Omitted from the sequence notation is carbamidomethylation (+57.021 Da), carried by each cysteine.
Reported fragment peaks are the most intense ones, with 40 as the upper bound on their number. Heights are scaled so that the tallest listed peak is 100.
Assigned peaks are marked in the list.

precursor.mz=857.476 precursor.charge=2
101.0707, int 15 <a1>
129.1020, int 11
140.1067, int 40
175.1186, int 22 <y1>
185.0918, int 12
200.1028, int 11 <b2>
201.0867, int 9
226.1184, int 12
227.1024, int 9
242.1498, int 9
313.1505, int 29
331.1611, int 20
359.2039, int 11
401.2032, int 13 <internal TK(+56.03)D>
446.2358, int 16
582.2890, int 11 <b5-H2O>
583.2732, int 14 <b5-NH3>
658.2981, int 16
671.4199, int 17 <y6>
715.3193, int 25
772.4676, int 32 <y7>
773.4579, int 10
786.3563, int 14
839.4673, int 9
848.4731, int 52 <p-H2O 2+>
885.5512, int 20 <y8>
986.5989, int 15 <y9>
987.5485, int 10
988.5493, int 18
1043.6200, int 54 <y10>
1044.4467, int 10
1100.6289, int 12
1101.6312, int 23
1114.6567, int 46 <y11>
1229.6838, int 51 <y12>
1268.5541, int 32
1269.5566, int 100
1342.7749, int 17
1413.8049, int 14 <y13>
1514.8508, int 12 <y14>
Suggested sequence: QATK(+56.03)DAGTITGLNVLR 0.90
Modifications: propionylation on K4
Calculated monoisotopic mass: 1712.9421 Da
Bond coverage: 10 of 15
Protein match: Heat shock-related 70 kDa protein 2 (HSPA2, P54652)
Taxon: Homo sapiens
Observed mass: 1712.937 Da

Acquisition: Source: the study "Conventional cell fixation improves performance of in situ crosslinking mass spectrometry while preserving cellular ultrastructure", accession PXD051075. Species in the dataset: Escherichia coli and Homo sapiens. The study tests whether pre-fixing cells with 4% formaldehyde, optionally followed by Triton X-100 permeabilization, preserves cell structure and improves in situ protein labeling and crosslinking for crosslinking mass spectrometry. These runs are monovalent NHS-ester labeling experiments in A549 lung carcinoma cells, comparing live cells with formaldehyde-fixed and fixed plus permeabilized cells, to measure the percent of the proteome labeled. Sample conditions: strain: A549; material: cells; treatment: no fixation; dose: 1 mM labeling reagent; time: 30 min labeling; medium: Ham's F-12K with 10% FBS. The enzyme used for digestion was trypsin. Peptides were fragmented with HCD and the spectra were recorded on Orbitrap Eclipse.